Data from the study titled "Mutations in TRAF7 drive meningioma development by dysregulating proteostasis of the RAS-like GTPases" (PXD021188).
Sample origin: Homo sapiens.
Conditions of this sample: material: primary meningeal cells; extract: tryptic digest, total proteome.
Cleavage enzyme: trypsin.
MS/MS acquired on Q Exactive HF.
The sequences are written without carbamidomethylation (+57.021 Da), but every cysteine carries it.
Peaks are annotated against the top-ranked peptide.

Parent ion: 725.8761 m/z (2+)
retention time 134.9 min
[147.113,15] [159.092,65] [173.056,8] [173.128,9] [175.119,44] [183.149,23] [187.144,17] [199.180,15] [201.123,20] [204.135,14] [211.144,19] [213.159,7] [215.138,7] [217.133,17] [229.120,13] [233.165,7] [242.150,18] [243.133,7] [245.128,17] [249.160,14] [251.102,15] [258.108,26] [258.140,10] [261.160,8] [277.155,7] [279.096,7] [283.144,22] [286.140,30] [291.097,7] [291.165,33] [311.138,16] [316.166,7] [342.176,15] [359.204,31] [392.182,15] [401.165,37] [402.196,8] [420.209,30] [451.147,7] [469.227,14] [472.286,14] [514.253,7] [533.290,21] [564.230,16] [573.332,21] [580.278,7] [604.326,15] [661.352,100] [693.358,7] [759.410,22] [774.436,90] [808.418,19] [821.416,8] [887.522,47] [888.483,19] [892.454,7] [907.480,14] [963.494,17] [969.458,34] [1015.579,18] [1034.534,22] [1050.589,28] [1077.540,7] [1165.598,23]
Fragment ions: 147.113: y1, 204.135: y2, 291.165: y3, 420.209: y4, 533.290: y5, 604.326: y6, 661.352: y7, 774.436: y8, 887.522: y9, 1050.589: y10, 1165.598: y11, 173.056: b2, 286.140: b3, 401.165: b4, 564.230: b5, 402.196: y4-H2O, 258.140: a3, 201.123: internal-LD-CO, 215.138: internal-LE-CO, 229.120: internal-LD, 242.150: internal-LGA, 243.133: internal-LE, 249.160: internal-YI-CO, 251.102: internal-DY-CO, 277.155: internal-YI, 279.096: internal-DY, 392.182: internal-LDY
Proposed peptide: DGLDYILGALESGK
Match probability: 99%
Modifications: none
Chemical formula: C64H103N15O23
Monoisotopic mass: 1449.7351 Da
Precursor mass error: +1.7 ppm
Backbone bonds with an ion: 12 of 13
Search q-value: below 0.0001
Protein match: Nucleolar MIF4G domain-containing protein 1 (NOM1, Q5C9Z4)
Stretches of unproven order: D1-G2